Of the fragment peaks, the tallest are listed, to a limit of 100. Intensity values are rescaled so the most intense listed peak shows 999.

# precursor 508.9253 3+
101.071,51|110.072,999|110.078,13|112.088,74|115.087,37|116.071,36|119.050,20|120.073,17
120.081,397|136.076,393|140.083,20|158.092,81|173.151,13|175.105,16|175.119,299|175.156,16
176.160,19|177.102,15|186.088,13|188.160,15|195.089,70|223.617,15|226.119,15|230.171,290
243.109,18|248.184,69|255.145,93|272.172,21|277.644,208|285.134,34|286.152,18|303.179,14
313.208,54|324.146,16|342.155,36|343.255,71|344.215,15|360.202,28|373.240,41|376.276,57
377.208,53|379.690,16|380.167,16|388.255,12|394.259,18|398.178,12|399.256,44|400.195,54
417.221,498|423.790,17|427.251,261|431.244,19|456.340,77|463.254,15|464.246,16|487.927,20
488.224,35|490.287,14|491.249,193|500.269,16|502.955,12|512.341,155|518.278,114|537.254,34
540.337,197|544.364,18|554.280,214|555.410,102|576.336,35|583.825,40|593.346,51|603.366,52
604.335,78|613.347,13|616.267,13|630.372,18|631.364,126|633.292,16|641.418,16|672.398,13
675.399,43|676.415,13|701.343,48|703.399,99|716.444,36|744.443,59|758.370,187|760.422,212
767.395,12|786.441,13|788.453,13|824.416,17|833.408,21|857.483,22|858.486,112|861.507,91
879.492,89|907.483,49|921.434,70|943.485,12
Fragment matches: y1 +R at 175.12, y2 +Q at 303.18, y3 +G at 360.20, y4 +G at 417.22, y5 +H at 554.28, y5++ at 277.64, y6 +F at 701.34, y7 +G at 758.37, y7++ at 379.69, y8 +Y at 921.43, b1 +[TMT6plex]-M[Oxidation] at 377.21, b2 +N at 491.25, b3 +L at 604.34, b4 +Y at 767.40, b5 +G at 824.42, y1-NH3 at 158.09, y2-NH3 at 286.15, y4-NH3 at 400.20, y5-NH3 at 537.25, b2-CH4SO at 427.25, b3-CH4SO at 540.34, b4-CH4SO at 703.40, b5-CH4SO at 760.42, a2 at 463.25, a3 at 576.34, int(GQ) at 186.09, int(HG) at 195.09, int(GGQ) at 243.11, int(FH) at 285.13, int(GFH) at 342.16, int(HGGQ) at 380.17, imm. Q at 101.07, imm. H at 110.07, imm. R-NH3 at 112.09, imm. F at 120.08, imm. Y at 136.08, intact tag at 230.17
Candidate: [TMT6plex]-M[Oxidation]NLYGFHGGQR (0.99)
Mods: a TMT 6/10/11-plex tag on the N-terminus and oxidation on M1 | Chemical formula: C64[13C]4H102N19[15N]O18S | Calculated monoisotopic mass: 1523.7506 Da | Precursor mass error: +2.3 ppm | Share of listed intensity explained: 70% | Cleavages seen: 10 of 10 | Taxon: Homo sapiens

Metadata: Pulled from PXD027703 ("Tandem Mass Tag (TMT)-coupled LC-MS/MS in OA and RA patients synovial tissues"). Species of origin: Homo sapiens. The sample: run type: fraction series; material: synovial tissue; mixed groups: rheumatoid arthritis pools and osteoarthritis pools; extract: high pH reversed-phase peptide fraction. Proteolysis: trypsin. Data were collected with HCD fragmentation on Q Exactive.